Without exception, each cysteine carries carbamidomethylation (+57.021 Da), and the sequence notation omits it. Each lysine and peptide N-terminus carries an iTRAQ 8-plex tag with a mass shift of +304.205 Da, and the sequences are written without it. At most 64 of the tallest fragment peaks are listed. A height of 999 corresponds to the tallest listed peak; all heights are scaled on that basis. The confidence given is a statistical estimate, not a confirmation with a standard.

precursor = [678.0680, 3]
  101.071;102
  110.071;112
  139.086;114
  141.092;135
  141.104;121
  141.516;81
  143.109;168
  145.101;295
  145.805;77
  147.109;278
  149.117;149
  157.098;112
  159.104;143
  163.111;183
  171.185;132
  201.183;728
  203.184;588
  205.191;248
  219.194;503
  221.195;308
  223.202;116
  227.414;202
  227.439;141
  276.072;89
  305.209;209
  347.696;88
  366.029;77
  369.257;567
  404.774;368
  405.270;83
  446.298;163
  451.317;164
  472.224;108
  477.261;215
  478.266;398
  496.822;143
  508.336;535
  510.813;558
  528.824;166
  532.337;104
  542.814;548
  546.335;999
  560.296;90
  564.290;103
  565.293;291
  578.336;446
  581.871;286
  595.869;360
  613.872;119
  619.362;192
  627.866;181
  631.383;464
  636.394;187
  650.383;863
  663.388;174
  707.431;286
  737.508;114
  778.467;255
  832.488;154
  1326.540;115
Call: KAM[+15.9949]EAVAAQGK - confident
Calculated mass: 2031.1915 Da | Share of listed intensity explained: 28% | Bond coverage: 9 of 10 | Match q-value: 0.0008 | Measured neutral mass: 2031.182 Da | Order taken from the database: M3-E4
Peak identities:
| m/z | ion |
|---|---|
| 101.071 | immonium Q |
| 305.209 | whole tag |
| 369.257 | b1(2+) |
| 404.774 | b2(2+) |
| 451.317 | y1 |
| 508.336 | y2 |
| 542.814 | b4(2+) |
| 578.336 | b5(2+) |
| 619.362 | y3-NH3 |
| 627.866 | b6(2+) |
| 636.394 | y3 |
| 663.388 | b7(2+) |
| 707.431 | y4 |
| 737.508 | b1 |
| 778.467 | y5 |

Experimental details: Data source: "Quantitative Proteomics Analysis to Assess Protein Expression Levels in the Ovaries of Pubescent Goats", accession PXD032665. Sample species: Capra hircus. Protease for the digest: trypsin. Analysis was carried out on Q Exactive HF.